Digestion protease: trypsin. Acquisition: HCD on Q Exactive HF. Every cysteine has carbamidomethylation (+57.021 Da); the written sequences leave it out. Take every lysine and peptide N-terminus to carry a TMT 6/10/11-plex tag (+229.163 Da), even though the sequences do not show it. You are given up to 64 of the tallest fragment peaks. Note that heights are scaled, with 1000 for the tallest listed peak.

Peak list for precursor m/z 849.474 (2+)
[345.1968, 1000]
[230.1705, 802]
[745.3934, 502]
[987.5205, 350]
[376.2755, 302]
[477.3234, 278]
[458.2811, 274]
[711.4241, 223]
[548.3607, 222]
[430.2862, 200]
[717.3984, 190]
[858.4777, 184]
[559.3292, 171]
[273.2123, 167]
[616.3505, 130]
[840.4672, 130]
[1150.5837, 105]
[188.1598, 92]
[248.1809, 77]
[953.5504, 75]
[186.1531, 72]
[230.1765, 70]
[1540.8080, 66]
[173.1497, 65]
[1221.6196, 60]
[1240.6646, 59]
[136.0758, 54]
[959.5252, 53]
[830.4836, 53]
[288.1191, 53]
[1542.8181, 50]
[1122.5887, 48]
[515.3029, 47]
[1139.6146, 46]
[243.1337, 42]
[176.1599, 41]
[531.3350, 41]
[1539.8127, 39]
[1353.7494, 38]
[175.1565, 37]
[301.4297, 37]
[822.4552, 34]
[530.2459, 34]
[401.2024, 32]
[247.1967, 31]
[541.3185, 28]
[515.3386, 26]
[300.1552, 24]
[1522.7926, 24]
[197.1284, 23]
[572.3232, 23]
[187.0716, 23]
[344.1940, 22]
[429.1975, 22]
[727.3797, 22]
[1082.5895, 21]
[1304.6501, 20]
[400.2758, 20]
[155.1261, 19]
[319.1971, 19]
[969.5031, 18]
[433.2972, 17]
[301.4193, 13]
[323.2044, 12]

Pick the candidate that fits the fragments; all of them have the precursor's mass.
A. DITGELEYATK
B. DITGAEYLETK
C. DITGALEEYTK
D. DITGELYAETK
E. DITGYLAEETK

A fits best.

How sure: 99%
Peak annotations:
345.1968  b1
230.1705  cleaved tag
745.3934  b5
987.5205  b7
376.2755  y1
477.3234  y2
458.2811  b2
711.4241  y4
548.3607  y3
430.2862  a2
717.3984  a5
858.4777  b6
559.3292  b3
616.3505  b4
840.4672  y5
1150.5837  b8
953.5504  y6
1221.6196  b9
1240.6646  y9
136.0758  Imm-Y
959.5252  a7
830.4836  a6
288.1191  internal-TGE
1122.5887  y8-NH3
1139.6146  y8
243.1337  internal-EL
531.3350  a3
1353.7494  y10
822.4552  y5-H2O
401.2024  internal-ITGE
541.3185  b3-H2O
300.1552  internal-GEL
187.0716  internal-GE
429.1975  internal-GELE
727.3797  b5-H2O
1082.5895  y7
1304.6501  b10-H2O
969.5031  b7-H2O